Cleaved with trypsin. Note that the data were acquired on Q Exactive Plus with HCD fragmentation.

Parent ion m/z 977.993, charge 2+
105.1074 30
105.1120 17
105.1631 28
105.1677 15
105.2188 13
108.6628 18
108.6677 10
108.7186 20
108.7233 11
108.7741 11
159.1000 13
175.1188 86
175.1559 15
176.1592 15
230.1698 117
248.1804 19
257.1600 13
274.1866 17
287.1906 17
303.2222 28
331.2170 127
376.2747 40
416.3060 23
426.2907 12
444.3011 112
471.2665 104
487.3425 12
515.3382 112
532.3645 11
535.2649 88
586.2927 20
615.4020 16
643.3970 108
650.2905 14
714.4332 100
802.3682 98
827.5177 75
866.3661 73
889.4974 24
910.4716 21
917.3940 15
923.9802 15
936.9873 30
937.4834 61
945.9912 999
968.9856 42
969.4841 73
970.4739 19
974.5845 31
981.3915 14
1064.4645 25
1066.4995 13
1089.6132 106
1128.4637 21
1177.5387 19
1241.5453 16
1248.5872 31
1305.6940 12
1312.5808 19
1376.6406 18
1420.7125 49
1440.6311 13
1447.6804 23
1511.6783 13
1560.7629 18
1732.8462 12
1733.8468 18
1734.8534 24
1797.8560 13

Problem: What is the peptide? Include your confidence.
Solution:
1. (+229.16)-TLAQALFDSEDNM(+15.99)VR (confidence 99%)

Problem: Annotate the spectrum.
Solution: y1 = 175.12, whole tag = 230.17, y2-NH3 = 257.16, y2 = 274.19, a1 = 303.22, b1 = 331.22, a2 = 416.31, b2-H2O = 426.29, b2 = 444.30, y4-CH4SO = 471.27, a3 = 487.34, b3 = 515.34, y4 = 535.26, y5-CH4SO = 586.29, a4 = 615.40, b4 = 643.40, y5 = 650.29, b5 = 714.43, y7-CH4SO = 802.37, b6 = 827.52, y7 = 866.37, y8-CH4SO = 917.39, prec-CH4SO++ = 945.99, prec-H2O++ = 968.99, prec-NH3++ = 969.48, b7 = 974.58, y8 = 981.39, y9-CH4SO = 1064.46, b8 = 1089.61, y9 = 1128.46, y10-CH4SO = 1177.54, y10 = 1241.55, y11-CH4SO = 1248.59, b10 = 1305.69, y11 = 1312.58, y12-CH4SO = 1376.64, b11 = 1420.71, y12 = 1440.63, y13-CH4SO = 1447.68, y13 = 1511.68, y14-CH4SO = 1560.76

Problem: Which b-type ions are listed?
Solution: b1, b2, b3, b4, b5, b6, b7, b8, b10 and b11.

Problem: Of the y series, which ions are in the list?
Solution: y1, y2, y4, y5, y7, y8, y9, y10, y11, y12 and y13.

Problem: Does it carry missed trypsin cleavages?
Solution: No, none.